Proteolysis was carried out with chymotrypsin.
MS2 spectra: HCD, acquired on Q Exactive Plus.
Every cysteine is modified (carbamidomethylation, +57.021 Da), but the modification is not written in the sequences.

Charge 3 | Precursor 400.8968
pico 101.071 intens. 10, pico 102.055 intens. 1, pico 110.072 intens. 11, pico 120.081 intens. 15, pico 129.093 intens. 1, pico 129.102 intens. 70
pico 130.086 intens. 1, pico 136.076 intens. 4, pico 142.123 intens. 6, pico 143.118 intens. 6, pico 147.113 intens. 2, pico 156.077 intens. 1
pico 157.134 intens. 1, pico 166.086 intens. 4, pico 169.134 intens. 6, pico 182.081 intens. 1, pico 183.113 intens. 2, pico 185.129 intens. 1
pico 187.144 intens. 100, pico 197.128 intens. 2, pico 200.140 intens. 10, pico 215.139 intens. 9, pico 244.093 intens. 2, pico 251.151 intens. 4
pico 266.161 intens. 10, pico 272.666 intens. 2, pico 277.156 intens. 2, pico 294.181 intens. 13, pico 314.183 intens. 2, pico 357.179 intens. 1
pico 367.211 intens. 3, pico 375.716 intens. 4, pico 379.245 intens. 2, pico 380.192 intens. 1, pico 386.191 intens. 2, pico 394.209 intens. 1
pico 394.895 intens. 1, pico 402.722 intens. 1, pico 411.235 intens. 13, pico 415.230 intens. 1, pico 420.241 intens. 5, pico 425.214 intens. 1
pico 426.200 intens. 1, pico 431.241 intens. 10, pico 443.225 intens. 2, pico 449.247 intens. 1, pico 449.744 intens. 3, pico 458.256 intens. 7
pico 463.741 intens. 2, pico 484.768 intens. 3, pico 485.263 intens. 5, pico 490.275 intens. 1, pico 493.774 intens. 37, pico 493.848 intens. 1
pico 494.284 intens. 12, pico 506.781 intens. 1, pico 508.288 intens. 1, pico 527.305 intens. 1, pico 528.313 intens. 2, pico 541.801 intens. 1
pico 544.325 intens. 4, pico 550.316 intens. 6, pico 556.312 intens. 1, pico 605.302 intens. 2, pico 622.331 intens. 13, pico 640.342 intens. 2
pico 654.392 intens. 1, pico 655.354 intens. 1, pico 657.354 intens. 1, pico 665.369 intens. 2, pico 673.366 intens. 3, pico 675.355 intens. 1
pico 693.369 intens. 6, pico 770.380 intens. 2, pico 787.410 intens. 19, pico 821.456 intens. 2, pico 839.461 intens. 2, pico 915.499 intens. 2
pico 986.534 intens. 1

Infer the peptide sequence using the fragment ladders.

With a charge of 3+, the precursor at m/z 400.8968 amounts to 1199.669 Da as a neutral molecule.

Starting from water plus a proton (19.018), the y series reads from the C-terminus:
y1 166.086: +147.068 = F
y2 294.181: +128.095 = K
y3 431.241: +137.060 = H
y4 544.325: +113.084 = L/I
y5 673.366: +129.041 = E
y6 787.410: +114.044 = N
y7 915.499: +128.089 = K
y8 986.534: +71.035 = A
From the last y ion to the whole peptide (MH+): 214.14 = a gap consistent with L/I + T

Here is the b series, read from the N-terminus and starting from a proton (1.007):
b2 215.139: +214.132 = a gap consistent with L/I + T
b ion 528.313: +313.174 = an unread stretch
b ion 657.354: +129.041 = E

That gives [214.132]AKNELHKF; these steps do not settle the rest. I and L are not distinguished.

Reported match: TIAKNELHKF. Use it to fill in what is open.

214.132 = TI (calculated 214.132)
Calculated mass 1199.666 Da; observed 1199.669 Da.

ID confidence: very strong
Explained peaks: 102.055 [E immonium]; 110.072 [H immonium]; 120.081 [F immonium]; 157.134 [internal IA-CO]; 166.086 [y1]; 185.129 [internal IA]; 187.144 [a2]; 197.128 [b2-H2O]; 200.140 [internal AK]; 215.139 [b2]; 244.093 [internal NE]; 251.151 [internal LH]; 266.161 [internal HK]; 272.666 [y4²⁺]; 277.156 [y2-NH3]; 294.181 [y2]; 314.183 [internal AKN]; 357.179 [internal NEL]; 367.211 [y9³⁺]; 379.245 [internal LHK]; 380.192 [internal ELH]; 394.209 [y6²⁺]; 394.895 [precursor-H2O³⁺]; 431.241 [y3]; 443.225 [internal AKNE]; 449.247 [y7-H2O²⁺]; 449.744 [y7-NH3²⁺]; 458.256 [y7²⁺]; 484.768 [y8-H2O²⁺]; 485.263 [y8-NH3²⁺]; 493.774 [y8²⁺]; 508.288 [internal ELHK]; 528.313 [b5]; 541.801 [y9-NH3²⁺]; 544.325 [y4]; 550.316 [y9²⁺]; 655.354 [y5-H2O]; 657.354 [b6]; 673.366 [y5]; 770.380 [y6-NH3]; 787.410 [y6]; 915.499 [y7]; 986.534 [y8]